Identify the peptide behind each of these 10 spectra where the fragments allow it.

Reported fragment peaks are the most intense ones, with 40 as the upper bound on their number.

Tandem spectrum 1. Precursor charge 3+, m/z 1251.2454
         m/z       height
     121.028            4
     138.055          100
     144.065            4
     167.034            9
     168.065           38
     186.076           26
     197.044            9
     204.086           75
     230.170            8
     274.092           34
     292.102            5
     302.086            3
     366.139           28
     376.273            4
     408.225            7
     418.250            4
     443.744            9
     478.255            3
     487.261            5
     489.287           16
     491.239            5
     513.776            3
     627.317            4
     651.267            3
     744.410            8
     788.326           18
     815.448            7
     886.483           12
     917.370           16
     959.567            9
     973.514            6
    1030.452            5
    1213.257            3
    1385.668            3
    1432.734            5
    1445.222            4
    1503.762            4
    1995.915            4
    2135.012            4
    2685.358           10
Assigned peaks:
491.239 y4
651.267 y5
788.326 y6
917.370 y7
1030.452 y8
1385.668 y11
1995.915 y19
418.250 b2
489.287 b3
744.410 b6
815.448 b7
886.483 b8
973.514 b9
230.170 cleaved tag
Shortlist:
* [TMT6plex]-STAPSAAASASASAAASS[Phospho]PAGGGAEALELLEHC[Carbamidomethyl]GVC[Carbamidomethyl]R: 0.45
* [TMT6plex]-STAPSAAASAS[Phospho]ASAAASSPAGGGAEALELLEHC[Carbamidomethyl]GVC[Carbamidomethyl]R: 0.20
* [TMT6plex]-STAPSAAASASAS[Phospho]AAASSPAGGGAEALELLEHC[Carbamidomethyl]GVC[Carbamidomethyl]R: 0.15
* [TMT6plex]-STAPSAAASASASAAAS[Phospho]SPAGGGAEALELLEHC[Carbamidomethyl]GVC[Carbamidomethyl]R: 0.10
The doubt is over which residue is modified.
Organism: Homo sapiens | Neutral mass: 3750.714 Da

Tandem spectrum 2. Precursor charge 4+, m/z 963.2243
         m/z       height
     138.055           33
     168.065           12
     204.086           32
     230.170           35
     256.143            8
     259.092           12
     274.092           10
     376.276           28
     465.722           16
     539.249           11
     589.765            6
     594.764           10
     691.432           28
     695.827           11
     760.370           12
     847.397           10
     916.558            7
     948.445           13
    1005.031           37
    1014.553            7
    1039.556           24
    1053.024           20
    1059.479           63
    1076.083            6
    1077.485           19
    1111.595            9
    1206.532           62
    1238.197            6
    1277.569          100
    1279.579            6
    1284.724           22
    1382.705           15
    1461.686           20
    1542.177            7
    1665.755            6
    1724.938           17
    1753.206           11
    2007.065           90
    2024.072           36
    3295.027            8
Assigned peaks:
376.276 y1
691.432 y4
1382.705 y10
1053.024 y17++
760.370 b6
847.397 b7
948.445 b8
1077.485 b9
1206.532 b10
1277.569 b11
1461.686 b13
916.558 y6-H3PO4
1284.724 y10-H3PO4
2007.065 y17-H3PO4
1039.556 y18-H3PO4++
1059.479 b9-H2O
259.092 internal EE
230.170 cleaved tag
Shortlist:
* [TMT6plex]-AASGEDSTEEALAAAAAPWEGGPVPGVDRS[Phospho]PFAK[TMT6plex]: 0.90
Molecular formula: C160[13C]8H260N41[15N]2O58P | Calculated mass: 3848.8664 Da | Precursor error: +0.4 ppm | Cleavages seen: 11 of 33 | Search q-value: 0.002 | Organism: Homo sapiens | Neutral mass: 3848.868 Da | Order not shown by the fragments: A1-D6, L12-A13, P18-V24, P25-S30, P31-A33

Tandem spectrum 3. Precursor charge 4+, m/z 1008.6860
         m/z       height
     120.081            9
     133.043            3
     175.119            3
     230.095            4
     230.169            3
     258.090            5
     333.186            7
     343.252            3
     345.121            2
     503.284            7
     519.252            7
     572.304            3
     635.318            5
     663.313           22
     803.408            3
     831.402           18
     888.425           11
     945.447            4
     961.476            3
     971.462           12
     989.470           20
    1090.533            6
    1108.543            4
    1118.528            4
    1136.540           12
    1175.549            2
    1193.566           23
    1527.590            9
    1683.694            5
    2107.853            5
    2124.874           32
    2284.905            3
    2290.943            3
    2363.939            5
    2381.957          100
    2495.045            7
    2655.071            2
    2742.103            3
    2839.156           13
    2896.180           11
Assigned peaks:
175.119 y1
333.186 y3
519.252 y5
1527.590 y14
1683.694 y15
2124.874 y20
2284.905 y21
2381.957 y22
2495.045 y23
2655.071 y24
2742.103 y25
2839.156 y26
2896.180 y27
343.252 b1
503.284 b2
663.313 b3
831.402 b5
888.425 b6
989.470 b7
1136.540 b8
1193.566 b9
2107.853 y20-NH3
2363.939 y22-H2O
971.462 b7-H2O
1118.528 b8-H2O
1175.549 b9-H2O
635.318 a3
803.408 a5
961.476 a7
1108.543 a8
230.095 internal C[Carbamidomethyl]P-CO
258.090 internal C[Carbamidomethyl]P
345.121 internal PSC[Carbamidomethyl]
120.081 Imm-F
133.043 Imm-C(cam)
230.169 cleaved tag
Shortlist:
* [TMT6plex]-LC[Carbamidomethyl]C[Carbamidomethyl]PAGTFGPSC[Carbamidomethyl]LPC[Carbamidomethyl]PGGTERPC[Carbamidomethyl]GGYGQC[Carbamidomethyl]EGEGTR: 0.99
Molecular formula: C161[13C]4H256N49[15N]O56S6 | Calculated mass: 4030.7150 Da | Precursor error: -0.0 ppm | Cleavages seen: 19 of 34 | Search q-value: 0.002 | Organism: Homo sapiens | Neutral mass: 4030.715 Da | Order not shown by the fragments: P4-A5, P16-E20, P22-E30, G31-E32, G33-T34

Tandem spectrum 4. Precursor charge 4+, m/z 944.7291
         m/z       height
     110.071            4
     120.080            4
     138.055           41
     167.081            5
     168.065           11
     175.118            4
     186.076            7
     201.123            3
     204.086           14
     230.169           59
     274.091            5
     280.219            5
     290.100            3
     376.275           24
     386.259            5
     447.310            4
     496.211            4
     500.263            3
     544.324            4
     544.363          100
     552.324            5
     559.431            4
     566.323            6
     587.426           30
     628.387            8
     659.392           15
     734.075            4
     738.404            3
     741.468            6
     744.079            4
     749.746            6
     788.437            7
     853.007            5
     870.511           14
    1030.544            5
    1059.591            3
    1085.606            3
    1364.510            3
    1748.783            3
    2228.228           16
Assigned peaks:
376.275 y1
447.310 y2
544.363 y3
659.392 y4
788.437 y5
1085.606 y8
587.426 b1
566.323 b5++
1059.591 b12++
2228.228 b13-H2O
559.431 a1
201.123 internal SL
120.080 Imm-F
230.169 cleaved tag
Shortlist:
* [TMT6plex]-K[TMT6plex]PWTC[Carbamidomethyl]FPK[TMT6plex]PSNSQPT[Phospho]S[Phospho]PSLEDPAK[TMT6plex]: 0.60
* [TMT6plex]-K[TMT6plex]PWTC[Carbamidomethyl]FPK[TMT6plex]PSNS[Phospho]QPTS[Phospho]PSLEDPAK[TMT6plex]: 0.10
* [TMT6plex]-K[TMT6plex]PWTC[Carbamidomethyl]FPK[TMT6plex]PS[Phospho]NSQPTS[Phospho]PSLEDPAK[TMT6plex]: 0.10
The doubt is over which residue is modified.
Neutral mass: 3774.887 Da

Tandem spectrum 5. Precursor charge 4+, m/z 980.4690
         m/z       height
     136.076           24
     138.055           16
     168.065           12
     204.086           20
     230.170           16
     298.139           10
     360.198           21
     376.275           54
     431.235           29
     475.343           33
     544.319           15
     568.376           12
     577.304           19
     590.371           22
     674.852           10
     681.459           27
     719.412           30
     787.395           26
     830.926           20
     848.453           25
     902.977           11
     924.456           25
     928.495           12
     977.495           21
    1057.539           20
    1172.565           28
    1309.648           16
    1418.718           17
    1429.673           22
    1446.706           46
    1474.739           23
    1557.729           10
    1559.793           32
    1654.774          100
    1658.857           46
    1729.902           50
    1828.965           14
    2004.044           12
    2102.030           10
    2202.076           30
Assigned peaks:
360.198 y3
431.235 y4
544.319 y5
928.495 y8
1057.539 y9
1172.565 y10
1429.673 y13
1557.729 y15
1654.774 y16
674.852 b9++
2102.030 b18
568.376 b3-H3PO4
681.459 b4-H3PO4
1474.739 b11-H2O
902.977 b15-H3PO4++
2004.044 b18-H3PO4
298.139 internal PEA
136.076 Imm-Y
230.170 cleaved tag
Shortlist:
* [TMT6plex]-RLS[Phospho]LPNTAWGSPSPEAAGYPGAGAEDEQQQLAANR: 0.70
* [TMT6plex]-RLSLPNT[Phospho]AWGSPSPEAAGYPGAGAEDEQQQLAANR: 0.15
The doubt is over which residue is modified.
Organism: Homo sapiens | Neutral mass: 3917.847 Da

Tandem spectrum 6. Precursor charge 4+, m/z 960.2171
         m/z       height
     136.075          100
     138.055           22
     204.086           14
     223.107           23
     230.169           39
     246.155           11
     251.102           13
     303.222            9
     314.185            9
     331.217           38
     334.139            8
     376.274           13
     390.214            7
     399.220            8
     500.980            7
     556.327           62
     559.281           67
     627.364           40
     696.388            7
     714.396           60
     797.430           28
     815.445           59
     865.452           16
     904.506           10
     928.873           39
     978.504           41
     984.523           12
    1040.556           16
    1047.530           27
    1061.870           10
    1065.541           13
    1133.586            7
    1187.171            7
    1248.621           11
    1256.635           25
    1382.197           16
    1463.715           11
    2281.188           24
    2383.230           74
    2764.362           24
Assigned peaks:
246.155 y2
559.281 y5
331.217 b1
556.327 b3
627.364 b4
714.396 b5
815.445 b6
978.504 b7
1065.541 b8
223.107 y4-NH3++
1040.556 y14-H3PO4++
2383.230 y17-H3PO4
1256.635 y18-H3PO4++
696.388 b5-H2O
797.430 b6-H2O
1047.530 b8-H2O
303.222 a1
251.102 internal YS
136.075 Imm-Y
230.169 cleaved tag
Shortlist:
* [TMT6plex]-TPQASTYSYETSDLC[Carbamidomethyl]YTAEK[TMT6plex]K[TMT6plex]S[Phospho]PSEAR: 0.75
* [TMT6plex]-TPQASTYSYETSDLC[Carbamidomethyl]YT[Phospho]AEK[TMT6plex]K[TMT6plex]SPSEAR: 0.10
The doubt is over which residue is modified.
Organism: Homo sapiens | Neutral mass: 3836.839 Da

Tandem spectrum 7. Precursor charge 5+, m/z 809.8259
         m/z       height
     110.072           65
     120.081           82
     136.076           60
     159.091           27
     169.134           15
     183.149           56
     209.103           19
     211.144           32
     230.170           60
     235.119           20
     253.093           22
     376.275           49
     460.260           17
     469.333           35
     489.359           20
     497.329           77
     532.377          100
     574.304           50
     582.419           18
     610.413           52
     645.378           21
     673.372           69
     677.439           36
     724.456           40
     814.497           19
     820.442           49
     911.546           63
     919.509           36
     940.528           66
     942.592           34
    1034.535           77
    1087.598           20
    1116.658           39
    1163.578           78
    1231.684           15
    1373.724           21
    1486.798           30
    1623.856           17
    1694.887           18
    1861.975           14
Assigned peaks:
532.377 y2
942.592 y6
1116.658 y8
1231.684 y9
460.260 b2
574.304 b3
673.372 b4
820.442 b5
919.509 b6
1034.535 b7
1163.578 b8
1373.724 b10
1486.798 b11
1623.856 b12
1694.887 b13
645.378 a4
183.149 internal PL-CO
209.103 internal HA
211.144 internal PL
110.072 Imm-H
120.081 Imm-F
136.076 Imm-Y
230.170 cleaved tag
Shortlist:
* [TMT6plex]-TENVFVDEPLIHATTYIPLMDNADSSPVVDK[TMT6plex]R: 0.90
Molecular formula: C174[13C]8H288N42[15N]2O57S | Calculated mass: 4044.0920 Da | Precursor error: +0.3 ppm | Cleavages seen: 15 of 31 | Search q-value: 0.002 | Organism: Homo sapiens | Neutral mass: 4044.093 Da | Order not shown by the fragments: T1-E2, P9-L10, T14-A23, P27-D30, K31-R32

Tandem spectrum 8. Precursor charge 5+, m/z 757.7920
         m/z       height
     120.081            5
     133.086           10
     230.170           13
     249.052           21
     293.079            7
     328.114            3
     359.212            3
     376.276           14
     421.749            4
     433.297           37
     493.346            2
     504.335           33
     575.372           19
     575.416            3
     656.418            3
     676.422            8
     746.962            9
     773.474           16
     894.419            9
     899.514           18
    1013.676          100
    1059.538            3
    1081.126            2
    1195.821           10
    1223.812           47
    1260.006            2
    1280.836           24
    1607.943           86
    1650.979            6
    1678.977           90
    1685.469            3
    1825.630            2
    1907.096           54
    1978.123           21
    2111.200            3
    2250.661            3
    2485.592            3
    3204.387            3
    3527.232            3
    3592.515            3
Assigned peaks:
376.276 y1
433.297 y2
504.335 y3
575.372 y4
676.422 y5
773.474 y6
359.212 b1
656.418 b4
1013.676 b5
1223.812 b7
1280.836 b8
746.962 b10++
1607.943 b11
1678.977 b12
1907.096 b14
1978.123 b15
421.749 y7-H3PO4++
899.514 y8-H3PO4
1059.538 y9-H3PO4
1195.821 a7
1650.979 a12
328.114 internal PDD
120.081 Imm-F
230.170 cleaved tag
Shortlist:
* [TMT6plex]-ELLAK[TMT6plex]PIGPDDAIDALSSDFTC[Carbamidomethyl]GS[Phospho]PTAAGK[TMT6plex]: 0.99
Molecular formula: C154[13C]12H270N36[15N]3O56PS | Calculated mass: 3783.9251 Da | Precursor error: -0.4 ppm | Cleavages seen: 16 of 29 | Neutral mass: 3783.924 Da | Order not shown by the fragments: L2-A4, P6-I7, P9-D10, I13-D14, L16-S24

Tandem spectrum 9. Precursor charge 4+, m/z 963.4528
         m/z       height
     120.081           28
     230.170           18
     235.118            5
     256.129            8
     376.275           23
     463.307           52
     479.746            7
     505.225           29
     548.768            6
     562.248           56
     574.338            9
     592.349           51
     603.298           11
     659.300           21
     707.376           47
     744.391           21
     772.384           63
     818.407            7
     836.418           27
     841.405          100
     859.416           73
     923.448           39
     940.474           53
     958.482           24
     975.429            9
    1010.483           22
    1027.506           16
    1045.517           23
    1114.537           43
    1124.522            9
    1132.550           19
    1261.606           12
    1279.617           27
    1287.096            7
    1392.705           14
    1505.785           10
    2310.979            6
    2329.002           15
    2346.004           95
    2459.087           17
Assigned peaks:
376.275 y1
463.307 y2
592.349 y3
707.376 y4
836.418 y5
923.448 y6
1010.483 y7
1124.522 y8
2346.004 y18
2459.087 y19
505.225 b2
562.248 b3
659.300 b4
772.384 b5
859.416 b6
958.482 b7
1045.517 b8
1132.550 b9
1279.617 b10
1392.705 b11
1505.785 b12
574.338 y3-H2O
818.407 y5-H2O
841.405 b6-H2O
940.474 b7-H2O
1027.506 b8-H2O
1114.537 b9-H2O
1261.606 b10-H2O
744.391 a5
235.118 internal PH
603.298 internal PHRPD
120.081 Imm-F
230.170 cleaved tag
Shortlist:
* [TMT6plex]-C[Carbamidomethyl]DGPLSVSSFILPHRPDNEESC[Carbamidomethyl]NSSEDESK[TMT6plex]: 0.99
Molecular formula: C154[13C]8H254N42[15N]2O60S2 | Calculated mass: 3849.7827 Da | Precursor error: -0.2 ppm | Cleavages seen: 19 of 29 | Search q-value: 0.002 | Organism: Homo sapiens | Neutral mass: 3849.782 Da | Order not shown by the fragments: C1-D2, P13-C22

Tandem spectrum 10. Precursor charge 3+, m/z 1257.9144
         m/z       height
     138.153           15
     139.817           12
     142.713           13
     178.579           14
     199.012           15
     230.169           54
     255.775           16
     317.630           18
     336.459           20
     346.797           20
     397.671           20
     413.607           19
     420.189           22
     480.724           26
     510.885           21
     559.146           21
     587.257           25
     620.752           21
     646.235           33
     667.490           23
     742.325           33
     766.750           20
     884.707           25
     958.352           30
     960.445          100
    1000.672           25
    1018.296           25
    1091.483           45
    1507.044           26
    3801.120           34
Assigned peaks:
742.325 y7
960.445 b7
1091.483 b8
230.169 cleaved tag
Shortlist:
* [TMT6plex]-EQDDTAAMLADFIDC[Carbamidomethyl]PPDDEK[TMT6plex]PPPPTEPDS: 0.60
Neutral mass: 3770.721 Da

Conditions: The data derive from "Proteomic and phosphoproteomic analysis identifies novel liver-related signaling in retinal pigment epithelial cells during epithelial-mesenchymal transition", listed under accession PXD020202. Organism of origin: Homo sapiens. The peptides result from digestion with trypsin. Instrument for these spectra: Q Exactive. Multiply charged fragments may be listed at their singly charged m/z, since the data were charge-deconvoluted.